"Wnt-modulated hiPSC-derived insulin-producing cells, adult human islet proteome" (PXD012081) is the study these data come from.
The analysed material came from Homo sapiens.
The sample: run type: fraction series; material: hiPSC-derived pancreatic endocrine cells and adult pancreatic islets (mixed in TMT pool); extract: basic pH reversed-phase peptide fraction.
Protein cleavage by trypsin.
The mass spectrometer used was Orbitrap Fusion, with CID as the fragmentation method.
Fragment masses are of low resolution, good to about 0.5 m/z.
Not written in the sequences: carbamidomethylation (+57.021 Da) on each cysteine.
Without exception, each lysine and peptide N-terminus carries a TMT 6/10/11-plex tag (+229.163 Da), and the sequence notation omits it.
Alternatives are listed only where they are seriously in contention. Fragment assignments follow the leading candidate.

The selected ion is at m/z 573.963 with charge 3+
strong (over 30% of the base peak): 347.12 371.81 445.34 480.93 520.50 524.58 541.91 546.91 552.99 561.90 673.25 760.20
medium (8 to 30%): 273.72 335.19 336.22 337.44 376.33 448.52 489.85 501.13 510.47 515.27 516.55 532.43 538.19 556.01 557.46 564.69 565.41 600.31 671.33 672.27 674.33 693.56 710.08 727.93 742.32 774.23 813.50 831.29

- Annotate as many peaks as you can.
  y2 +CR: 335.19
y5 +PQL: 673.25
y6 +S: 760.20
y7 +A: 831.29
y8 2+ +M(ox): 489.85
b3 +SPS: 501.13
b4 +V: 600.31
b5 +A: 671.33
b6 +A: 742.32
b7 2+ +M(ox): 445.34
b8 2+ +A: 480.93
b9-H2O 2+: 515.27
y5 M+1: 674.33

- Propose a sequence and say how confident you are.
  SPSVAAM(ox)ASPQLCR, probability 0.99

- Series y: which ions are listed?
  y2, y5, y6, y7 and y8.

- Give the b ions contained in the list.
  b3, b4, b5, b6, b7 and b8.

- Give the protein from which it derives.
  Isoform 2 of 3-mercaptopyruvate sulfurtransferase (MPST, P25325-2), residues 15 to 28.